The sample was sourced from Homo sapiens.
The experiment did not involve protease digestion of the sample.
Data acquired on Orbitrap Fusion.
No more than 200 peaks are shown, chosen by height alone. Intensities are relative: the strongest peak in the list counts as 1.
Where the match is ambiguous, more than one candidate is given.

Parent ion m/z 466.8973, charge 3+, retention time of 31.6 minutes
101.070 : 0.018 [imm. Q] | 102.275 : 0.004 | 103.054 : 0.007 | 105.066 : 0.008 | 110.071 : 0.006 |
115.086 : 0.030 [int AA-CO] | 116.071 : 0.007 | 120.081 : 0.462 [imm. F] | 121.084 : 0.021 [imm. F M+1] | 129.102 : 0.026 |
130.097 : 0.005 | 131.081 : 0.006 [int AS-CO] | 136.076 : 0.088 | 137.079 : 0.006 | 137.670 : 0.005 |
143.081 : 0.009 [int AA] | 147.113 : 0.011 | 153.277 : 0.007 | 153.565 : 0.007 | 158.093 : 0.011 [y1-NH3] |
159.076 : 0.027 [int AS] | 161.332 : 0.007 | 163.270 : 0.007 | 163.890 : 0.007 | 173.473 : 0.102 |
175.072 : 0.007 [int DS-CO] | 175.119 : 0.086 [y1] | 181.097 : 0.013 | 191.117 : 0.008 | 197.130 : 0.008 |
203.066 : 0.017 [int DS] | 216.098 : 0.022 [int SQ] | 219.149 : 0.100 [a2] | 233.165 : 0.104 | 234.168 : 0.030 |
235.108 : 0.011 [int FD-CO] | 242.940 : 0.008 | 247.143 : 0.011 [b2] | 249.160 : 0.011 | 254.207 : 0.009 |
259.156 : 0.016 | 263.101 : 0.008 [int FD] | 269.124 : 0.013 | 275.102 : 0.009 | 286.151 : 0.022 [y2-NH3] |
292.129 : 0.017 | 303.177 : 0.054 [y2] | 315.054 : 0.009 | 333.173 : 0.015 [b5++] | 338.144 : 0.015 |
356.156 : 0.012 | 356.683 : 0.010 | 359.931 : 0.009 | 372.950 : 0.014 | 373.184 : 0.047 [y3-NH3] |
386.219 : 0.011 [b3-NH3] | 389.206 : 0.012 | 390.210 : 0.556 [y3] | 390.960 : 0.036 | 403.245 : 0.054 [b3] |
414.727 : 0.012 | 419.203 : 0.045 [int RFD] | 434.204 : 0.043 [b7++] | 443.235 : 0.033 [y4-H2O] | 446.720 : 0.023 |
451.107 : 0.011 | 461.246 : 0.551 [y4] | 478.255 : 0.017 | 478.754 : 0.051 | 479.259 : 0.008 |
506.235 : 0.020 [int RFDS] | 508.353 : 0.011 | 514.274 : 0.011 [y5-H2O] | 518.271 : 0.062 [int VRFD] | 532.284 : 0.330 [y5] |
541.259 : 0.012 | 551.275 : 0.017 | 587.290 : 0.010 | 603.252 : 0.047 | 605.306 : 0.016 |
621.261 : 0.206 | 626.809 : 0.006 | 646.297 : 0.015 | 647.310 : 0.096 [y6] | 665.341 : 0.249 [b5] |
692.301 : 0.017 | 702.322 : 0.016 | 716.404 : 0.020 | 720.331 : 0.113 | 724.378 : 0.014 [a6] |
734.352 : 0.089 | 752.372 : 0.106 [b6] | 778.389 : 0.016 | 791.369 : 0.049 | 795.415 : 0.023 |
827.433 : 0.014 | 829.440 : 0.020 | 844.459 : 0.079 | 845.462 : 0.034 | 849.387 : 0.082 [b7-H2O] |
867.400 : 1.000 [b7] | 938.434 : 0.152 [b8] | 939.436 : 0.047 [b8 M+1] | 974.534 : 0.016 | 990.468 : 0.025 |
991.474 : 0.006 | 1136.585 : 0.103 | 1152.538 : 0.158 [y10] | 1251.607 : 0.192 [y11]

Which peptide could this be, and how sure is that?
#1 FVRFDSDAASQR, confident, 99%